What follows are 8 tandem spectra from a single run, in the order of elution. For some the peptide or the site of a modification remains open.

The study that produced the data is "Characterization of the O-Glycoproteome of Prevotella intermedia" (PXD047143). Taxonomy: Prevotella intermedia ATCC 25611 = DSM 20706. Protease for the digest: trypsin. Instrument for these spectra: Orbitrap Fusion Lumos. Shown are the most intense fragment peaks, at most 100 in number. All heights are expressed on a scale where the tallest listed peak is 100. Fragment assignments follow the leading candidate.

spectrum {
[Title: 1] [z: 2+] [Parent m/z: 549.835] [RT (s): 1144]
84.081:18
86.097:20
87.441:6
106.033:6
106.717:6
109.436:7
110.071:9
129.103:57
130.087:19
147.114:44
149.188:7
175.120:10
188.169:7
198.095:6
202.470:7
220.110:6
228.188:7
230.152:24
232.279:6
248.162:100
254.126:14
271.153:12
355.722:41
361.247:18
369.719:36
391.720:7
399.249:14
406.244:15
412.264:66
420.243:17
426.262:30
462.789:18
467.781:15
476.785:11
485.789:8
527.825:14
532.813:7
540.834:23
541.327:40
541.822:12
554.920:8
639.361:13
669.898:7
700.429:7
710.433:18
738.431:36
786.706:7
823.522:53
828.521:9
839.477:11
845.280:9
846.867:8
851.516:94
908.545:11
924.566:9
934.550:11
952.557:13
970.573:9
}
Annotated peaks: 147.114 [y1]; 248.162 [y2]; 361.247 [y3]; 700.429 [y6]; 828.521 [y7]; 271.153 [b2]; 399.249 [b3]; 639.361 [b5]; 738.431 [b6]; 369.719 [b6^2]; 851.516 [b7]; 426.262 [b7^2]; 952.557 [b8]; 476.785 [b8^2]; 129.103 [y1-H2O]; 130.087 [y1-NH3]; 230.152 [y2-H2O]; 254.126 [b2-NH3]; 934.550 [b8-H2O]; 467.781 [b8-H2O^2]; 710.433 [a6]; 823.522 [a7]; 924.566 [a8]; 540.834 [precursor-H2O^2]; 541.327 [precursor-NH3^2]; 84.081 [immonium K-NH3]; 86.097 [immonium L/I]
Likeliest peptide: NRKPE[Methyl]VITK (highly likely, 90%)
Modifications: methylation on E5
Matched intensity: 67%

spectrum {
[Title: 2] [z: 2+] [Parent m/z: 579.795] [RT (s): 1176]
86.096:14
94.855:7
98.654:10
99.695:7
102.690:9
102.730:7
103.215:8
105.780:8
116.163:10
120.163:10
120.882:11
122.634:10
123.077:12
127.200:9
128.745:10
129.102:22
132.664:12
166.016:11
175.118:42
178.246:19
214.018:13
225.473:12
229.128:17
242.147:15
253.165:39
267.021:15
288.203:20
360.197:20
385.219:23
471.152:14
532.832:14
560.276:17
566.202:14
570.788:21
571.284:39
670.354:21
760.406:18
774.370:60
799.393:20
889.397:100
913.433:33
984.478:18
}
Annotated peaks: 175.118 [y1]; 360.197 [y3]; 560.276 [y5]; 774.370 [y7]; 889.397 [y8]; 385.219 [b3]; 670.354 [b6]; 799.393 [b7]; 913.433 [b8]; 984.478 [b9]; 229.128 [y2-NH3]; 253.165 [b2-NH3]; 570.788 [precursor-H2O^2]; 571.284 [precursor-NH3^2]; 86.096 [immonium L/I]
Likeliest peptide: LRDAE[Methyl]AENAR (highly likely, 85%); other (less likely, 15%)
Modifications: methylation on E5
Matched intensity: 60%

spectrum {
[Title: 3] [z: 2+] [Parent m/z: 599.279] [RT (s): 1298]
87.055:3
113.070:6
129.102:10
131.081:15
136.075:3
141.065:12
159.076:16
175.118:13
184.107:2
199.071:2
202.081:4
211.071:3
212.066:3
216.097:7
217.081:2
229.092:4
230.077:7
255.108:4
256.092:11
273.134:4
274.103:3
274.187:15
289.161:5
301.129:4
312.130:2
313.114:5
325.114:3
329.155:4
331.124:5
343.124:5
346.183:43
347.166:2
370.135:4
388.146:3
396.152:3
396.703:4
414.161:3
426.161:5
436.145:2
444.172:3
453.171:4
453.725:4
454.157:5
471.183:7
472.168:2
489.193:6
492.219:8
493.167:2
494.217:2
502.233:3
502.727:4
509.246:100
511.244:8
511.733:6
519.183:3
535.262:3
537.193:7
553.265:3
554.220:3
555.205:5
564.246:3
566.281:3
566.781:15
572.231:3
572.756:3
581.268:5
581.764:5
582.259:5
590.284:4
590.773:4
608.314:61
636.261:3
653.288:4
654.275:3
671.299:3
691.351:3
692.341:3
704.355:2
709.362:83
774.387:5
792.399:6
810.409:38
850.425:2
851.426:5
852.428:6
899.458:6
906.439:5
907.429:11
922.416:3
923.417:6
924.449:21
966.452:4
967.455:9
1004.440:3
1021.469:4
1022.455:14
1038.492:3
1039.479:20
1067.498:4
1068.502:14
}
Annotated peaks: 175.118 [y1]; 289.161 [y2]; 346.183 [y3]; 509.246 [y4]; 608.314 [y5]; 709.362 [y6]; 810.409 [y7]; 924.449 [y8]; 1039.479 [y9]; 159.076 [b2]; 274.103 [b3]; 388.146 [b4]; 489.193 [b5]; 329.155 [y3-NH3]; 492.219 [y4-NH3]; 691.351 [y6-H2O]; 692.341 [y6-NH3]; 792.399 [y7-H2O]; 396.703 [y7-H2O^2]; 906.439 [y8-H2O]; 907.429 [y8-NH3]; 453.725 [y8-H2O^2]; 1021.469 [y9-H2O]; 1022.455 [y9-NH3]; 511.733 [y9-NH3^2]; 141.065 [b2-H2O]; 256.092 [b3-H2O]; 370.135 [b4-H2O]; 471.183 [b5-H2O]; 472.168 [b5-NH3]; 572.231 [b6-H2O]; 671.299 [b7-H2O]; 131.081 [a2]; 199.071 [TN[Deamidated]-H2O internal]; 202.081 [N[Deamidated]N-CO internal]; 216.097 [NT internal]; 217.081 [TN[Deamidated] internal]; 230.077 [N[Deamidated]N internal]; 313.114 [TN[Deamidated]N-H2O internal]; 331.124 [TN[Deamidated]N internal]; 87.055 [immonium N]; 136.075 [immonium Y]
Likeliest peptide: GTN[Deamidated]NTTVYGNR (almost certain, 99%)
Modifications: deamidation on N3
Matched intensity: 69%

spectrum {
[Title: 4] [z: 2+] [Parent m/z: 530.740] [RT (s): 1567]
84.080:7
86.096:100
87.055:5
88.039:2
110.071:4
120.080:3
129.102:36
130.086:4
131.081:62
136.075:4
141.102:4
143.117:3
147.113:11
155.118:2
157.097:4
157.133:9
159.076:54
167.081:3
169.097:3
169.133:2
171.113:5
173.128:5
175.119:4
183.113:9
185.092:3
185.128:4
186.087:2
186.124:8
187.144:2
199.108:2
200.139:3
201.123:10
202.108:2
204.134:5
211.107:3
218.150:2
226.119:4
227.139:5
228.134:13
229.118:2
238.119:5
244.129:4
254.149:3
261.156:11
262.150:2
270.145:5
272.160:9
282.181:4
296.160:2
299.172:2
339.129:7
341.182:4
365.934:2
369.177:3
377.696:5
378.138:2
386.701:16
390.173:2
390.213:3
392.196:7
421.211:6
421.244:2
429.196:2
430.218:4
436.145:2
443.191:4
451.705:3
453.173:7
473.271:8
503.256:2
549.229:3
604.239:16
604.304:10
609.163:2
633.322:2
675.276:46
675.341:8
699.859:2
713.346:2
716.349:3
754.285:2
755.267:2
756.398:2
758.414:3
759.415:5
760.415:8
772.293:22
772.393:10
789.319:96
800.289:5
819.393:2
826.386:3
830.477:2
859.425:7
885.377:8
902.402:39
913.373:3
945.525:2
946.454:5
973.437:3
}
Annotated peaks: 147.113 [y1]; 261.156 [y2]; 392.196 [y3]; 604.239 [y5]; 675.276 [y6]; 789.319 [y7]; 902.402 [y8]; 451.705 [y8^2]; 973.437 [y9]; 159.076 [b2]; 272.160 [b3]; 129.102 [y1-H2O]; 130.086 [y1-NH3]; 244.129 [y2-NH3]; 772.293 [y7-NH3]; 885.377 [y8-NH3]; 443.191 [y8-NH3^2]; 254.149 [b3-H2O]; 369.177 [b4-NH3]; 131.081 [a2]; 157.133 [AL-CO internal]; 185.128 [AL internal]; 186.087 [NA internal]; 200.139 [LN-CO internal]; 228.134 [LN internal]; 299.172 [ALN internal]; 84.080 [immonium K-NH3]; 86.096 [immonium L/I]; 87.055 [immonium N]; 88.039 [immonium D]
Likeliest peptide: SALNAN[Ammonia-loss]DMNK (more likely than not, 70%); other (less likely, 30%)

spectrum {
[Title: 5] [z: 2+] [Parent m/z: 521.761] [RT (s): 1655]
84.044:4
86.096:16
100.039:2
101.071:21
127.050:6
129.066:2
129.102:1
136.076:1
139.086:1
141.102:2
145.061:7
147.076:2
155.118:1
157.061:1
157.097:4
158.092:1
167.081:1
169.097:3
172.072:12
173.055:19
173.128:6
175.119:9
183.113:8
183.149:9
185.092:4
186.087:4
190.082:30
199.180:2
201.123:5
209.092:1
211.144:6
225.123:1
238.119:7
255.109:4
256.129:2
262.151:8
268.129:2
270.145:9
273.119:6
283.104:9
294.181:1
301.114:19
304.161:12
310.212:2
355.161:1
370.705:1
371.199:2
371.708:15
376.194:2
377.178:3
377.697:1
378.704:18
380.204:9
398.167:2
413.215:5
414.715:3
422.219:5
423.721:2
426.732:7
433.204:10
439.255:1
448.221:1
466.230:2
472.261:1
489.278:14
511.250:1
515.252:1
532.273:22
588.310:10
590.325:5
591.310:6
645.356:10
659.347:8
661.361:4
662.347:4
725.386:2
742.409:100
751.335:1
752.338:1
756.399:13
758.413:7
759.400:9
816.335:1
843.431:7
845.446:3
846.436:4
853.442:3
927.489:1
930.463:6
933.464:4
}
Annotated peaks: 175.119 [y1]; 304.161 [y2]; 433.204 [y3]; 532.273 [y4]; 645.356 [y5]; 742.409 [y6]; 371.708 [y6^2]; 927.489 [y8]; 173.055 [b2]; 301.114 [b3]; 398.167 [b4]; 511.250 [b5]; 158.092 [y1-NH3]; 725.386 [y6-NH3]; 853.442 [y7-NH3]; 426.732 [y7-H2O^2]; 283.104 [b3-H2O]; 145.061 [a2]; 273.119 [a3]; 183.149 [PI-CO internal]; 186.087 [GQ internal]; 211.144 [PI internal]; 310.212 [PIV internal]; 439.255 [PIVE internal]; 84.044 [immonium E-H2O]; 86.096 [immonium L/I]; 101.071 [immonium Q]
Likeliest peptide: N[Deamidated]GQPIVEER (almost certain, 99%)
Modifications: deamidation on N1
Matched intensity: 52%

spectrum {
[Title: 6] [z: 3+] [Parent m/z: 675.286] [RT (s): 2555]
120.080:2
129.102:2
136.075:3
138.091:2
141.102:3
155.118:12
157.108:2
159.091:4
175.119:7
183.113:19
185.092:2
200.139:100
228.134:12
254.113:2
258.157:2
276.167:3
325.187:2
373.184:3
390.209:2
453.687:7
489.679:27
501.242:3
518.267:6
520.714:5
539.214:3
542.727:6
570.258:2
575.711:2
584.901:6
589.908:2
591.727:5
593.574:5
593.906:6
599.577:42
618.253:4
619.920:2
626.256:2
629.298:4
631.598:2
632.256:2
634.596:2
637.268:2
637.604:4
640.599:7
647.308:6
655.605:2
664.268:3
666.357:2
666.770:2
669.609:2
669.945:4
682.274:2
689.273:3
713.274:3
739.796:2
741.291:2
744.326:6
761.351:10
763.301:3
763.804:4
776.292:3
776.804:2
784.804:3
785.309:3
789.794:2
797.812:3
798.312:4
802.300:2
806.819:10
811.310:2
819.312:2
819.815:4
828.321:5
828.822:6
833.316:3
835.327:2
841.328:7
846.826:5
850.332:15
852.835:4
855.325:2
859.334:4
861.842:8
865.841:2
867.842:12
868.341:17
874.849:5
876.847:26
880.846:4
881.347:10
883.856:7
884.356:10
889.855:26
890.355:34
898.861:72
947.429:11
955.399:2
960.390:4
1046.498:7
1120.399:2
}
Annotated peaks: 175.119 [y1]; 276.167 [y2]; 390.209 [y3]; 518.267 [y4]; 647.308 [y5]; 761.351 [y6]; 947.429 [y7]; 1046.498 [y8]; 763.301 [y11^2]; 806.819 [y12^2]; 850.332 [y13^2]; 898.861 [y14^2]; 599.577 [y14^3]; 955.399 [y15^2]; 637.268 [y15^3]; 228.134 [b2]; 325.187 [b3]; 157.108 [y1-H2O]; 258.157 [y2-H2O]; 373.184 [y3-NH3]; 501.242 [y4-NH3]; 629.298 [y5-H2O]; 744.326 [y6-NH3]; 591.727 [y9-NH3^2]; 797.812 [y12-H2O^2]; 798.312 [y12-NH3^2]; 841.328 [y13-H2O^2]; 889.855 [y14-H2O^2]; 890.355 [y14-NH3^2]; 200.139 [a2]; 669.609 [precursor-NH3^3]; 185.092 [PS internal]; 136.075 [immonium Y]; 159.091 [immonium W]; 637.604 [y15^3+i]; 669.945 [precursor-NH3^3+i]; 763.804 [y11^2+i]
Likeliest peptide: NLPSSYYDVWNEQNTR and a calcium ion in place of two protons (+37.947 Da), position not fixed by the fragments (highly likely, 90%)

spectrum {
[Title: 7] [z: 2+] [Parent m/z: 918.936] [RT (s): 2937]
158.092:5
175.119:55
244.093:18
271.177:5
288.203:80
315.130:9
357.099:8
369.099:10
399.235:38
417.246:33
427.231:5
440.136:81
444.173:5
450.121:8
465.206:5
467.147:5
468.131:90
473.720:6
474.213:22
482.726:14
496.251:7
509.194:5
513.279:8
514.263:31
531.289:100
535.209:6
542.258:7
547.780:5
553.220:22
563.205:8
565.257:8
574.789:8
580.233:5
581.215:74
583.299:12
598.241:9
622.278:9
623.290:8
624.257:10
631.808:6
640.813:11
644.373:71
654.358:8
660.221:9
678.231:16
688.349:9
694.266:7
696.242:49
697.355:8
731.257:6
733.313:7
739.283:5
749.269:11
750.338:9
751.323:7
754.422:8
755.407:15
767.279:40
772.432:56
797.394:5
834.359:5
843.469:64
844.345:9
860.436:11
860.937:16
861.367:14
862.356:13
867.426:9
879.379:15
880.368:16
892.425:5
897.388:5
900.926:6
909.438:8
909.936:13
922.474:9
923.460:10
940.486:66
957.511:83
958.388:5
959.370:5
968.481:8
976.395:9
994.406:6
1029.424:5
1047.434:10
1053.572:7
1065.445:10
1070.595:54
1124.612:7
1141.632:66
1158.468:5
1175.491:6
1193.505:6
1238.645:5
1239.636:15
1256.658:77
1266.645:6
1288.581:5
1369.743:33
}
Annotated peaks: 175.119 [y1]; 288.203 [y2]; 417.246 [y3]; 531.289 [y4]; 644.373 [y5]; 772.432 [y6]; 843.469 [y7]; 957.511 [y8]; 1070.595 [y9]; 1141.632 [y10]; 1256.658 [y11]; 1369.743 [y12]; 797.394 [y14^2]; 244.093 [b2]; 315.130 [b3]; 468.131 [b4]; 581.215 [b5]; 696.242 [b6]; 767.279 [b7]; 880.368 [b8]; 994.406 [b9]; 1065.445 [b10]; 1193.505 [b11]; 158.092 [y1-NH3]; 271.177 [y2-NH3]; 399.235 [y3-H2O]; 513.279 [y4-H2O]; 514.263 [y4-NH3]; 754.422 [y6-H2O]; 755.407 [y6-NH3]; 940.486 [y8-NH3]; 1053.572 [y9-NH3]; 1124.612 [y10-NH3]; 1238.645 [y11-H2O]; 1239.636 [y11-NH3]; 450.121 [b4-H2O]; 563.205 [b5-H2O]; 678.231 [b6-H2O]; 749.269 [b7-H2O]; 862.356 [b8-H2O]; 976.395 [b9-H2O]; 1047.434 [b10-H2O]; 1175.491 [b11-H2O]; 1288.581 [b12-H2O]; 440.136 [a4]; 553.220 [a5]; 739.283 [a7]; 909.936 [precursor-H2O^2]; 427.231 [LNAQ internal]
Likeliest peptide: DQAEIDALNAQINELR, carrying an aluminium ion in place of three protons (+23.958 Da) at an undetermined site (highly likely, 90%)

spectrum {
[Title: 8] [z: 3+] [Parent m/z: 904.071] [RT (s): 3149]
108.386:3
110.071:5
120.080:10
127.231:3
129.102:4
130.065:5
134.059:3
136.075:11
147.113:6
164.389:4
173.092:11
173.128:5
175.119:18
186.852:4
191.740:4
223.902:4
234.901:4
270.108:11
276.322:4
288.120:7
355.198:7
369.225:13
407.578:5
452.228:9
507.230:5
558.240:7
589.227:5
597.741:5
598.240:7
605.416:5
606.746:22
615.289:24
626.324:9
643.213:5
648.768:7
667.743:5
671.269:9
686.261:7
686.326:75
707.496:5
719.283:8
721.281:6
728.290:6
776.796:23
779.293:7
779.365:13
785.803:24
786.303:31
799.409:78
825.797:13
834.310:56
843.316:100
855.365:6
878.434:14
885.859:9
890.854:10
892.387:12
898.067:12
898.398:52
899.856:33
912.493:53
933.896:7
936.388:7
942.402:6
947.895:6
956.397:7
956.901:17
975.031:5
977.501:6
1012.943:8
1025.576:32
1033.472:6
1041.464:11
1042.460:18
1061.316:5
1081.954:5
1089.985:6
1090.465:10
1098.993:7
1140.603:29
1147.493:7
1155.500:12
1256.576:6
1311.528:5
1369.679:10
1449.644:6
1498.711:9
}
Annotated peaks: 175.119 [y1]; 452.228 [y3]; 615.289 [y4]; 686.326 [y5]; 799.409 [y6]; 912.493 [y7]; 1025.576 [y8]; 1140.603 [y9]; 1369.679 [y11]; 1498.711 [y12]; 936.388 [y15^2]; 1041.464 [y17^2]; 1155.500 [y19^2]; 288.120 [b3]; 270.108 [b3-H2O]; 173.092 [a2]; 898.067 [precursor-H2O^3]; 898.398 [precursor-NH3^3]; 136.075 [immonium Y]
Likeliest peptide: EASINNPLYGDENDDIILAYYNR and a potassium ion in place of a proton (+37.956 Da), position not fixed by the fragments (highly likely, 90%)